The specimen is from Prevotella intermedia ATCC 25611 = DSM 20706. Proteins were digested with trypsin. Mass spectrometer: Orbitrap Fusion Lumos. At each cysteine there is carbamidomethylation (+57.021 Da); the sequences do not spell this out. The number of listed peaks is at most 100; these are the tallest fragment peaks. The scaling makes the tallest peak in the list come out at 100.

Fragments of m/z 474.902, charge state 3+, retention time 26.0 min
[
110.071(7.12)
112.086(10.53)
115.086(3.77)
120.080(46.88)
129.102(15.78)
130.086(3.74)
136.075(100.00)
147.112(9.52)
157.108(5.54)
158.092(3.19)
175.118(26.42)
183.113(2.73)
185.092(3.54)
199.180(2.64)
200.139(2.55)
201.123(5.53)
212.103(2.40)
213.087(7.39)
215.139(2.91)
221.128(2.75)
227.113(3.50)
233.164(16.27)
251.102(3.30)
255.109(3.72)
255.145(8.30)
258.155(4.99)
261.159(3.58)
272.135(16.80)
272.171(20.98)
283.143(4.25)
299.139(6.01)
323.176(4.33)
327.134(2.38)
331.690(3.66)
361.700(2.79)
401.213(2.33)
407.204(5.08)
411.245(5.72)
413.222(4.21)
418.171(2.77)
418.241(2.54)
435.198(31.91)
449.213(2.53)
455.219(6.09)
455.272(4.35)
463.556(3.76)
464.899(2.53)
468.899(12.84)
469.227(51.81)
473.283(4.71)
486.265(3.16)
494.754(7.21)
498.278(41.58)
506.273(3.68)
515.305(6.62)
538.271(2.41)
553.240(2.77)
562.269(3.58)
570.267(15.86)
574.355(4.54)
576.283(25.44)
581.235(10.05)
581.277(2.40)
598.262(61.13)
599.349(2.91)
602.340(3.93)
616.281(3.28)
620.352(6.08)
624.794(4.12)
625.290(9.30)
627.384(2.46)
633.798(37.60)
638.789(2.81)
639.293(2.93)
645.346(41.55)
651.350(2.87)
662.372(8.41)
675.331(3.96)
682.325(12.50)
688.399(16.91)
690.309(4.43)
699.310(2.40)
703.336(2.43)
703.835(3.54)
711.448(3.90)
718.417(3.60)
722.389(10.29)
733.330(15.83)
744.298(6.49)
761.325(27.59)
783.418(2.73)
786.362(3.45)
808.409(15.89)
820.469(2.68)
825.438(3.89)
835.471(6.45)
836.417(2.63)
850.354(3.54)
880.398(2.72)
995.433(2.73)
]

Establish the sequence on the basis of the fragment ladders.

With a charge of 3+, the precursor at m/z 474.902 amounts to 1421.684 Da as a neutral molecule.

In the y series, reading runs from the C-terminus and begins at water plus a proton (19.018):
y1 175.118: +156.100 = R
y2 272.171: +97.053 = P
y4 515.305: +243.134 = a gap that fits D + K, or R + S (order open)
y5 662.372: +147.067 = F
y6 825.438: +163.066 = Y
Final y -> MH+: 597.25 = a stretch of undetermined residues

Reading from the N-terminal end, the b series starts at a proton (1.007):
b2 272.135: +271.128 = a gap that fits D + R (order open)
b3 435.198: +163.063 = Y
b4 598.262: +163.064 = Y
b5 761.325: +163.063 = Y
b7 995.433: +234.108 = a gap that fits A + Y, or F + S, or H + P (order open)
Whole peptide (MH+, less water) minus the last b ion: 409.25 = a stretch of undetermined residues

From b 995.433, y 515.305 and the neutral mass: 87.04 = S
From b 995.433, y 272.171 and the neutral mass: 156.09 = R

Putting the steps together: <gap 271.128>YYYFSRPR. This is not a full sequence.

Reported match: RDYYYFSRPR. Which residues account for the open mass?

271.128: RD, 271.128 by calculation
The peptide's calculated mass is 1421.684 Da.

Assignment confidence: high
Explained peaks: 175.118 y(1), 272.171 y(2), 515.305 y(4), 258.155 y(4)^2, 662.372 y(5), 331.690 y(5)^2, 825.438 y(6), 413.222 y(6)^2, 494.754 y(7)^2, 576.283 y(8)^2, 633.798 y(9)^2, 272.135 b(2), 435.198 b(3), 598.262 b(4), 761.325 b(5), 995.433 b(7), 624.794 b(9)^2, 157.108 y(1)-18, 158.092 y(1)-17, 255.145 y(2)-17, 411.245 y(3)-17, 498.278 y(4)-17, 645.346 y(5)-17, 323.176 y(5)-17^2, 808.409 y(6)-17, 625.290 y(9)-17^2, 255.109 b(2)-17, 418.171 b(3)-17, 581.235 b(4)-17, 744.298 b(5)-17, 616.281 b(9)-17^2, 407.204 a(3), 570.267 a(4), 733.330 a(5), 468.899 precursor-18^3, 469.227 precursor-17^3, 299.139 int(YY-28), 327.134 int(YY), 112.086 R-17 immonium, 120.080 F immonium, 136.075 Y immonium